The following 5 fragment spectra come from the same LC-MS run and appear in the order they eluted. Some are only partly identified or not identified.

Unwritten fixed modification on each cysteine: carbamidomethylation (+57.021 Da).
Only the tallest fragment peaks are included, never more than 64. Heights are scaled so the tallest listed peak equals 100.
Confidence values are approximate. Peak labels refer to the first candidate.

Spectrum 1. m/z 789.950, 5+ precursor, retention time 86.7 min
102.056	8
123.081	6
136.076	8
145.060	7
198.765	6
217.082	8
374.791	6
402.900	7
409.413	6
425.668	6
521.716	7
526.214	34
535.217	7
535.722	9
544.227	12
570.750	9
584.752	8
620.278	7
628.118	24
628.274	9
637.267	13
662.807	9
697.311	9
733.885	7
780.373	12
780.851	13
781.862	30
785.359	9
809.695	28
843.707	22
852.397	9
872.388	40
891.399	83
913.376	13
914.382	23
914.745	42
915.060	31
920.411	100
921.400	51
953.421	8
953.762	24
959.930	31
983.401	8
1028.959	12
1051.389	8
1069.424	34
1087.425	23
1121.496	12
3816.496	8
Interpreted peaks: 959.930 [y19++] | 1121.496 [y21++] | 809.695 [y23+++] | 872.388 [y25+++] | 891.399 [y26+++] | 920.411 [y27+++] | 953.421 [y28+++] | 145.060 [b2+] | 697.311 [b7+] | 913.376 [b9+] | 1087.425 [b11+] | 544.227 [b11++] | 637.267 [b13++] | 852.397 [y9-NH3+] | 1069.424 [b11-H2O+] | 535.217 [b11-H2O++] | 584.752 [b12-H2O++] | 628.274 [b13-H2O++] | 217.082 [int(SE)] | 102.056 [imm E] | 535.722 [b11-H2O++ isotope] | 914.382 [b9+ isotope] | 953.762 [y28+++ isotope]
Putative peptide: GSAGHWTSESSVSGSTGQWHSESGSFRPDSPGSGNARPN selected as M+1
Confidence: 65%
Alternative assignments: GSAGHWTSESSVSGSTGQ[Deamidated]WHSESGSFRPDSPGSGNARPN, 20%
The extra dalton could be deamidation or an isotope peak.

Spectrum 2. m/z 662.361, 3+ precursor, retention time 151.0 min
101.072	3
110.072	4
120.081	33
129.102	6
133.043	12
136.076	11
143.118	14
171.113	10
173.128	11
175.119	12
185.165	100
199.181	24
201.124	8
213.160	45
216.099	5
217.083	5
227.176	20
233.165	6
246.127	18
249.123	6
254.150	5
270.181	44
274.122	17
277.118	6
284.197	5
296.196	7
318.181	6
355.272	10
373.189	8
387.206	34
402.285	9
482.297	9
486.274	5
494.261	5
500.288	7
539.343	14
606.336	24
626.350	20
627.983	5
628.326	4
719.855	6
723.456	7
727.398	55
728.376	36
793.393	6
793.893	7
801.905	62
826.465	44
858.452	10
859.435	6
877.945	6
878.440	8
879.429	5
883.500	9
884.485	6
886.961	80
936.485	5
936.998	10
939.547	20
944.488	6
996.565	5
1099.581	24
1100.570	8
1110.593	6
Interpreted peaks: 175.119 [y1+] | 723.456 [y6+] | 883.500 [y7+] | 996.565 [y8+] | 606.336 [y10++] | 728.376 [y12++] | 801.905 [y13++] | 858.452 [y14++] | 886.961 [y15++] | 936.485 [y16++] | 213.160 [b2+] | 270.181 [b3+] | 719.855 [y12-NH3++] | 793.393 [y13-NH3++] | 877.945 [y15-H2O++] | 878.440 [y15-NH3++] | 185.165 [a2+] | 143.118 [int(GL-CO)] | 171.113 [int(GL)] | 216.099 [int(TN)] | 217.083 [int(DT)] | 246.127 [int(LC-CO)] | 249.123 [int(FE-CO)] | 274.122 [int(LC)] | 277.118 [int(FE)] | 318.181 [int(GLF)] | 373.189 [int(LCV)] | 486.274 [int(LCVI)] | 110.072 [imm H] | 120.081 [imm F] | 133.043 [imm C(cam)] | 793.893 [y13-NH3++ isotope]
Putative peptide: LVGLFEDTNLCVIHAKR
Confidence: 99%

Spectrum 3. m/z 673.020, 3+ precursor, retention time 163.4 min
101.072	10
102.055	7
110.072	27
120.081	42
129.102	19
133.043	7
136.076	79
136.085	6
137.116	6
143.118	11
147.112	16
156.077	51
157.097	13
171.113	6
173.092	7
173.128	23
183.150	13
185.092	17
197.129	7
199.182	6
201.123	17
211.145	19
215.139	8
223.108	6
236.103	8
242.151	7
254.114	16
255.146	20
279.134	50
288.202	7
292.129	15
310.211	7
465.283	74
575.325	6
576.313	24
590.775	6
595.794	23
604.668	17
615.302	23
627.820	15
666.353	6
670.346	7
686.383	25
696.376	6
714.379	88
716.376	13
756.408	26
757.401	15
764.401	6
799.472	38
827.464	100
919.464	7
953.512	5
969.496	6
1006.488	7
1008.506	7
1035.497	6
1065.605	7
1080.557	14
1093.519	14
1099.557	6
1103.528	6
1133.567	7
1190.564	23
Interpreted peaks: 156.077 [y1+] | 255.146 [y2+] | 465.283 [y4+] | 756.408 [y6+] | 919.464 [y7+] | 1006.488 [y8+] | 1093.519 [y9+] | 1190.564 [y10+] | 595.794 [y10++] | 615.302 [b5+] | 714.379 [b6+] | 827.464 [b7+] | 576.313 [y5-NH3+] | 696.376 [b6-H2O+] | 1080.557 [b10-H2O+] | 686.383 [a6+] | 799.472 [a7+] | 157.097 [int(PS-CO)] | 173.128 [int(TV-CO)] | 183.150 [int(LP-CO)] | 185.092 [int(PS)] | 201.123 [int(TV)] | 211.145 [int(LP)] | 292.129 [int(YQ)] | 310.211 [int(VLP)] | 101.072 [imm Q] | 102.055 [imm E] | 110.072 [imm H] | 136.076 [imm Y]
Putative peptide: LRDETVLPSSYYQPLVH
Confidence: 99%

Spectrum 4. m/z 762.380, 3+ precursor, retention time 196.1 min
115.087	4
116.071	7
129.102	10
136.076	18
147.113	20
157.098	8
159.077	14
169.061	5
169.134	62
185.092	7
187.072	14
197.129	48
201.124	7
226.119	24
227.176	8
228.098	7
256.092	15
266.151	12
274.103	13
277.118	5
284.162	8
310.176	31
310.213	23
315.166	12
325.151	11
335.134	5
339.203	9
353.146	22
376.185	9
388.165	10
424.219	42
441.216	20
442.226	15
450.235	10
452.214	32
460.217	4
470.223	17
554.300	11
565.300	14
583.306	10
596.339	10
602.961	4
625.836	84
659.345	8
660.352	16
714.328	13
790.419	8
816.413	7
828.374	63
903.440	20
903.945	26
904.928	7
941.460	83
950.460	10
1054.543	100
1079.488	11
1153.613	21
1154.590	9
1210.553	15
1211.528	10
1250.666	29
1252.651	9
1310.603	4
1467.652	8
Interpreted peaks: 147.113 [y1+] | 310.176 [y2+] | 441.216 [y3+] | 554.300 [y4+] | 714.328 [y5+] | 828.374 [y6+] | 941.460 [y7+] | 1054.543 [y8+] | 1252.651 [y10+] | 129.102 [y1-H2O+] | 315.166 [int(DKA)] | 388.165 [int(LNC)] | 136.076 [imm Y]
Putative peptide: [Carbamyl]-EFRVDKAGSPTLLNCLMYK
Confidence: 85%
Alternative assignments: EFRVDK[Carbamyl]AGSPTLLNCLMYK, 5%
The peaks do not settle the modification site.

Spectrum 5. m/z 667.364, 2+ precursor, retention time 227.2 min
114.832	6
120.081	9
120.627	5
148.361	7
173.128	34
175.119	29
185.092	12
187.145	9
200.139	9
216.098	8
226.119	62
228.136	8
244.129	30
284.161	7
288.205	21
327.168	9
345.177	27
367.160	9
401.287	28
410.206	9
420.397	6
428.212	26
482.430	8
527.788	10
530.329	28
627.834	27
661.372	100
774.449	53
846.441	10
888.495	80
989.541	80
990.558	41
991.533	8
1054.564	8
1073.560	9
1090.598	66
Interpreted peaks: 175.119 [y1+] | 288.205 [y2+] | 401.287 [y3+] | 530.329 [y4+] | 661.372 [y5+] | 774.449 [y6+] | 888.495 [y7+] | 989.541 [y8+] | 1090.598 [y9+] | 244.129 [b2+] | 345.177 [b3+] | 1073.560 [y9-NH3+] | 226.119 [b2-H2O+] | 327.168 [b3-H2O+] | 428.212 [b4-H2O+] | 200.139 [int(NI-CO)] | 216.098 [int(TN)] | 228.136 [int(NI)]
Putative peptide: [Carbamyl]-SLTTNIMEILR
Confidence: 99%

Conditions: This sample is of Homo sapiens origin. Recorded for this sample: material: formalin-fixed paraffin-embedded tumor tissue; clinical group: diffuse large B-cell lymphoma; mixed: patient tumor and super-SILAC cell line standard; extract: tryptic peptides, strong anion exchange fractionation. MS2 fragmentation method: HCD.